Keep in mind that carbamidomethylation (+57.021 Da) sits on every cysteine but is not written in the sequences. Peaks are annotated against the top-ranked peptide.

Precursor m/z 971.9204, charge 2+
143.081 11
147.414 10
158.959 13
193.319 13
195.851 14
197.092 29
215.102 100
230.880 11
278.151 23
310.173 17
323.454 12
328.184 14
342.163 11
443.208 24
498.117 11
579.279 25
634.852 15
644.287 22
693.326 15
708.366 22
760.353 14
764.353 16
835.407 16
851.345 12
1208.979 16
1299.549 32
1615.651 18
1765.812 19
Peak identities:
y2	278.15
y5	579.28
y6	693.33
y7	764.35
y8	835.41
y12	1299.55
y15	1615.65
b2	215.10
b3	328.18
b4	443.21
b6	644.29
b2-H2O	197.09
b3-H2O	310.17
AA internal	143.08
Best hit: [Delta:H(2)C(2)]-TSIDNSSDDFAANTAEMK (confidence 0.85)
Modified residues: an acetaldehyde adduct on the N-terminus | Monoisotopic mass: 1941.8262 Da | Explained intensity: 65% | Cleavages seen: 9 of 17 | Source protein: Probable methylcrotonoyl-CoA carboxylase beta chain, mitochondrial (mccc-2, P34385) | Observed mass: 1941.826 Da | Order not fixed by the main ion series: T1-S2, N5-S6, S7-F10, T14-E16, M17-K18

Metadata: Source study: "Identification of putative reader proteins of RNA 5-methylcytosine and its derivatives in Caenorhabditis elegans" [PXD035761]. Taxonomy: Caenorhabditis elegans. The sample: material: whole worm lysate, RNA bait pulldown; time: gravid adult; medium: NGM plates with E. coli HB101. Protein cleavage by trypsin. For these measurements the instrument was Q Exactive. Multiply charged fragments may be listed at their singly charged m/z, since the data were charge-deconvoluted.